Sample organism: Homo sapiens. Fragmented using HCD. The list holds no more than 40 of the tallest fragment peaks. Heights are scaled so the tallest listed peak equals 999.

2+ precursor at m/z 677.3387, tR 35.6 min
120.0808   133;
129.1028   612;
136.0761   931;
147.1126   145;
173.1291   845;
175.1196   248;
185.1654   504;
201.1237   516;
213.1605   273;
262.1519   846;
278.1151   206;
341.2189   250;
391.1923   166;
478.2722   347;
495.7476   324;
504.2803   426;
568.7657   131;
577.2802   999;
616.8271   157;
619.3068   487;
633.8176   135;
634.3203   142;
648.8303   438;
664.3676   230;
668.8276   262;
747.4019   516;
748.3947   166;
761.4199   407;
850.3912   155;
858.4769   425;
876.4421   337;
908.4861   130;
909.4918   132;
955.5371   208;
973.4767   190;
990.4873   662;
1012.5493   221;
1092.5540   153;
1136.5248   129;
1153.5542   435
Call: SLYNEKDIESR - 99%
Elemental formula: C57H92N16O22
Calculated mass: 1352.6572 Da
Precursor mass error: +4.2 ppm
Intensity explained: 63%
Bond coverage: 10 of 10
Protein match: Disintegrin and metalloproteinase domain-containing protein 2 (ADAM2, Q99965)
Residues: 151-161
Species: Homo sapiens
Order not shown by the fragments: none
Fragment ions:
  175.12 y1
  262.15 y2
  391.19 y3
  504.28 y4
  619.31 y5
  747.40 y6
  876.44 y7
  990.49 y8
  495.75 y8++
  1153.55 y9
  577.28 y9++
  633.82 y10++
  201.12 b2
  850.39 b7
  1136.52 y9-NH3
  568.77 y9-NH3++
  173.13 a2
  668.83 prec-NH3++
  278.12 int(YN)
  136.08 imm Y
  634.32 y10++ M+1